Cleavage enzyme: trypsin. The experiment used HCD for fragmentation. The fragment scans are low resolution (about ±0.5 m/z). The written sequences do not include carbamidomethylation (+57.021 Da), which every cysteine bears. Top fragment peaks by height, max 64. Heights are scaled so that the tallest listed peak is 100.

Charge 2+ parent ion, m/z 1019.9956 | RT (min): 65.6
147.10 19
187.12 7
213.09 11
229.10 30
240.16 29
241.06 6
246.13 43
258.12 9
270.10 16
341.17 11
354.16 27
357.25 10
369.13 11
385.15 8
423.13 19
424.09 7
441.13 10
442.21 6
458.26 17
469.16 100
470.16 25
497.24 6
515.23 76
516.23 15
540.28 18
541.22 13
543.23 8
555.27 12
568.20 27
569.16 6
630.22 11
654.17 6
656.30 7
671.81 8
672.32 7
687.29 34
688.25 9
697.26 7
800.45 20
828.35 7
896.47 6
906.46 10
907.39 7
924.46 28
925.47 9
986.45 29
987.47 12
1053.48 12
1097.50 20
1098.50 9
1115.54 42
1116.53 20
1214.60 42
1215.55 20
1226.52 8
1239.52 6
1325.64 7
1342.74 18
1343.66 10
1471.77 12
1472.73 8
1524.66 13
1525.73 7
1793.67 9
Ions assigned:
y1 +K: 147.10
y2 +V: 246.13
y4 +PD: 458.26
y5 +G: 515.23
y6 +D: 630.22
y7 +G: 687.29
y8 +L: 800.45
y10 +GE: 986.45
y11 +E: 1115.54
y12 +V: 1214.60
y13 +K: 1342.74
y13 2+: 671.81
y14 +E: 1471.77
b2 +(pyro)-QE: 241.06
b3 +L: 354.16
b4 +D: 469.16
b5 +V: 568.20
b6 +E: 697.26
b8 +KV: 924.46
b9 +E: 1053.48
b11 +GE: 1239.52
b14 +LGD: 1524.66
b17 +GPD: 1793.67
y2-NH3: 229.10
y5-H2O: 497.24
y11-H2O: 1097.50
y13-NH3: 1325.64
b8-H2O: 906.46
a2: 213.09
a5: 540.28
a8: 896.47
a4 or y4-NH3: 441.13
b4 13C: 470.16
y5 13C: 516.23
b5 13C: 569.16
y7 13C: 688.25
b8 13C: 925.47
y10 13C: 987.47
y11 13C: 1116.53
y12 13C: 1215.55
y13 13C: 1343.66
y14 13C: 1472.73
b14 13C: 1525.73
Suggested sequence: (pyro)-QELDVEKVEGELGDGPDVK
Chance of being right: 99%
Monoisotopic mass: 2037.9742 Da | Precursor mass error: +1.2 ppm | Explained intensity: 80% | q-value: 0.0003 | Neutral mass: 2037.977 Da | Order not shown by the fragments: Q1-E2, G10-E11, P16-D17